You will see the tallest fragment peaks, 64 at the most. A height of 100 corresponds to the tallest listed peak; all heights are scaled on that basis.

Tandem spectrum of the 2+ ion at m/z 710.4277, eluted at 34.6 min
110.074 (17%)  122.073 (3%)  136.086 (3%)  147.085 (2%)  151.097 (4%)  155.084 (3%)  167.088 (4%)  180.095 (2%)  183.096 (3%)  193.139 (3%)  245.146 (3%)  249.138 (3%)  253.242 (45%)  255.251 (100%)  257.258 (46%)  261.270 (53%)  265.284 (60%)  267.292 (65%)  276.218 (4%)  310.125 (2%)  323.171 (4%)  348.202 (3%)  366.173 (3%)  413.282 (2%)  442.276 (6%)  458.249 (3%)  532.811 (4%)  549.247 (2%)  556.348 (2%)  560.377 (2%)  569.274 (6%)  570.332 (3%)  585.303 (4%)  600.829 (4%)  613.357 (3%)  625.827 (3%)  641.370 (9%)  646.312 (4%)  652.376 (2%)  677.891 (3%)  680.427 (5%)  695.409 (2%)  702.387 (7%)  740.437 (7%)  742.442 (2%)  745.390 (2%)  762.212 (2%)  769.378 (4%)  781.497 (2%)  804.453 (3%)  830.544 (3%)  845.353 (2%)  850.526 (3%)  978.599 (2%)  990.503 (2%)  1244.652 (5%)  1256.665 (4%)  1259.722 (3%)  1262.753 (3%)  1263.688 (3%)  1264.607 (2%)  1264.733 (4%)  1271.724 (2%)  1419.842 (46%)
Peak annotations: 680.427 = y3; 850.526 = y5; 978.599 = y6; 442.276 = b1; 570.332 = b2; 641.370 = b3; 740.437 = b4; 110.074 = imm(H)
Sequences that fit:
1. [TMTpro]-HQAVTQK[TMTpro] | fairly confident
Precursor mass error: -5.8 ppm
Explained intensity: 8%

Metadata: This one is from Cricetulus griseus. The sample: run type: fraction series; strain: CHO-K1 GS; material: cells; extract: tryptic peptides, high pH reversed-phase fraction; fraction: fraction 3. Cleaved with trypsin. The measurements were made on timsTOF Pro.